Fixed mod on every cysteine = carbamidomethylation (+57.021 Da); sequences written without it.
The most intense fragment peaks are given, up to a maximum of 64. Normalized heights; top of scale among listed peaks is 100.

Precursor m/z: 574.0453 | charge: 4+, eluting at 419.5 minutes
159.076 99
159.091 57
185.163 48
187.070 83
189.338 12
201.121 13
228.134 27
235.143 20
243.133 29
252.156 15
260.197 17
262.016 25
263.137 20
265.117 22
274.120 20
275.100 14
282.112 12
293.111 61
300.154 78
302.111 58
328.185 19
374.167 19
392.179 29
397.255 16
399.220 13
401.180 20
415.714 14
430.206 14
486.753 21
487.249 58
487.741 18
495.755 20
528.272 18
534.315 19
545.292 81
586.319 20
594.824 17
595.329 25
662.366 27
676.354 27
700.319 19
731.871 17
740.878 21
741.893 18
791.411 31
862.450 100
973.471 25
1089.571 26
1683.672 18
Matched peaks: {"a_2": 159.08, "imm W": 159.09, "b_2": 187.07, "internal VQ": 228.13, "internal YV-CO": 235.14, "internal IE": 243.13, "y_2": 260.20, "internal YV": 263.14, "internal EY-CO": 265.12, "internal EY-H2O": 275.10, "internal EY": 293.11, "b_3": 300.15, "internal DW": 302.11, "internal IVD": 328.19, "internal EYV-H2O": 374.17, "internal EYV": 392.18, "y_3": 397.26, "b_4": 399.22, "internal VDW": 401.18, "y_9-H2O^2": 486.75, "y_9-NH3^2": 487.25, "y_9^2": 495.76, "y_4": 534.32, "y_10^2": 545.29, "y_11-NH3^2": 586.32, "y_11^2": 594.82, "y_6": 662.37, "y_12^2": 676.35, "b_6": 700.32, "y_13-H2O^2": 731.87, "y_13^2": 740.88, "y_7": 791.41, "y_8": 862.45, "y_9-NH3": 973.47, "y_10": 1089.57}
Peptide candidates: {"DAIVDWIEYVVQAEGAHHLK": "99%"}
Modified residues: none | Elemental formula: C105H157N27O31 | Theoretical neutral mass: 2292.1539 Da | Share of listed intensity explained: 82% | Cleavages seen: 15 of 19 | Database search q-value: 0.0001 | From protein: UDP-glucuronosyltransferase (TRIADDRAFT_54724, B3RST6) | Position in protein: 445-464 | Neutral mass: 2292.152 Da | Order taken from the database: D1-A2, D5-W6, G15-A16, L19-K20

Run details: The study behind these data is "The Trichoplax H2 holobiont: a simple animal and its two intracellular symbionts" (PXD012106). The sample material stems from Trichoplax sp. H2. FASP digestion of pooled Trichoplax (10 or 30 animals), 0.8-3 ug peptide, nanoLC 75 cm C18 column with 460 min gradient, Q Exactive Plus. Sample details: material: whole animals. Protease used: trypsin. Tandem mass spectra were obtained by HCD.